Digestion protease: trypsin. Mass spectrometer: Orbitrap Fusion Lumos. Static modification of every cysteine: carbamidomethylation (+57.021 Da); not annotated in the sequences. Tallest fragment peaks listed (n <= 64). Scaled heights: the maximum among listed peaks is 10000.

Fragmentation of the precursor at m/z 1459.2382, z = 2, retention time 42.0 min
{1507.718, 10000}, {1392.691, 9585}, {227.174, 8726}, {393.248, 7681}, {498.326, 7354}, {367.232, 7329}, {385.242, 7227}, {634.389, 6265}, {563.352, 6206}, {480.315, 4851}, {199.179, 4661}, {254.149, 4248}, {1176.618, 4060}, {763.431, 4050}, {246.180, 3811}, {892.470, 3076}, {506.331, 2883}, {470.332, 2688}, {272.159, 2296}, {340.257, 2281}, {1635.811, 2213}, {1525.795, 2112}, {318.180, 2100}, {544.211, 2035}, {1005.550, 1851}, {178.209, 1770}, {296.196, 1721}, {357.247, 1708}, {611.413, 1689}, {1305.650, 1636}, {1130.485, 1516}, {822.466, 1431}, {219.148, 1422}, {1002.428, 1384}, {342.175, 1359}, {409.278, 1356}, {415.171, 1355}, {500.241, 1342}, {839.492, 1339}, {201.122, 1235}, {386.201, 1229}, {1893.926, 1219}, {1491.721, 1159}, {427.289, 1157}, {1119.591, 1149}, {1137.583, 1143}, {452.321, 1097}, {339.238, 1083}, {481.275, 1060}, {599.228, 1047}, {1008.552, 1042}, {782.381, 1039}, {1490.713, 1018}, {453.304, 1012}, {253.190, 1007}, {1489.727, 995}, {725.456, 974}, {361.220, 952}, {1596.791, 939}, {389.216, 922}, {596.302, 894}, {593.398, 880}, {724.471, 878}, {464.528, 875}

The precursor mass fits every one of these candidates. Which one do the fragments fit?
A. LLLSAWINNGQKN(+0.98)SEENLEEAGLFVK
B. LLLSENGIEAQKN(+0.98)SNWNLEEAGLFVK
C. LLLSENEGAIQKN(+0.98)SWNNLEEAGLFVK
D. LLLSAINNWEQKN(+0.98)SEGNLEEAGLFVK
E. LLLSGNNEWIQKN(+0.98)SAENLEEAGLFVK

Choice D (LLLSAINNWEQKN(+0.98)SEGNLEEAGLFVK). b and y ions matched in the spectrum: 13 for A, 12 for B, 12 for C, 22 for D and 12 for E.

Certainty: 0.99
Ions assigned: y2 +VK 246.180, y3 +F 393.248, y4 +L 506.331, y5 +G 563.352, y6 +A 634.389, y7 +E 763.431, y8 +E 892.470, y9 +L 1005.550, y10 +N 1119.591, y11 +G 1176.618, y12 +E 1305.650, y13 +S 1392.691, y14 +N(+0.98) 1507.718, y15 +K 1635.811, b2 +LL 227.174, b3 +L 340.257, b4 +S 427.289, b5 +A 498.326, b6 +I 611.413, b7 +N 725.456, b8 +N 839.492, b13 1525.795, b4-18 409.278, b5-18 480.315, b6-18 593.398, b8-17 822.466, b9-17 1008.552, b10-17 1137.583, a2 199.179, a5 470.332, LS internal 201.122, LSA-18 internal 254.149, LSA internal 272.159, GLF internal 318.180, INN internal 342.175, LLSA internal 385.242, EQK internal 386.201, AGLF internal 389.216, NNW internal 415.171, NNWE internal 544.211